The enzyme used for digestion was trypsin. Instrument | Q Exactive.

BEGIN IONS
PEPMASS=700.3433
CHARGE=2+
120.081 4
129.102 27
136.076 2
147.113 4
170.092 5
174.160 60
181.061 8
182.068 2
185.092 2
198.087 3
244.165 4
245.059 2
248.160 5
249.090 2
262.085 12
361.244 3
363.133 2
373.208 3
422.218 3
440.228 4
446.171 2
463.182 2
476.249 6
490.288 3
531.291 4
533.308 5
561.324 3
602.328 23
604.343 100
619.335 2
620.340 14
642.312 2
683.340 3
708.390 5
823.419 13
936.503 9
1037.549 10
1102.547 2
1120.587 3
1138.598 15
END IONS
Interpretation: NM(+15.99)TTLDFAEITK (prob. 0.99)
PTMs: oxidation on M2; Formula: C60H98N14O22S; Monoisotopic mass: 1398.6701 Da; Observed mass: 1398.672 Da; Order not shown by the fragments: N1-M2
Explained peaks: [(129.102, "y1-H2O"), (1138.598, "y10"), (823.419, "y7"), (262.085, "b2"), (1037.549, "y9"), (936.503, "y8"), (708.390, "y6"), (248.160, "y2"), (147.113, "y1"), (120.081, "imm. F"), (490.288, "y4"), (561.324, "y5"), (361.244, "y3"), (198.087, "b2-CH4SO"), (1120.587, "y10-H2O"), (446.171, "b4-H2O"), (245.059, "b2-NH3"), (463.182, "int DFAE"), (363.133, "b3")]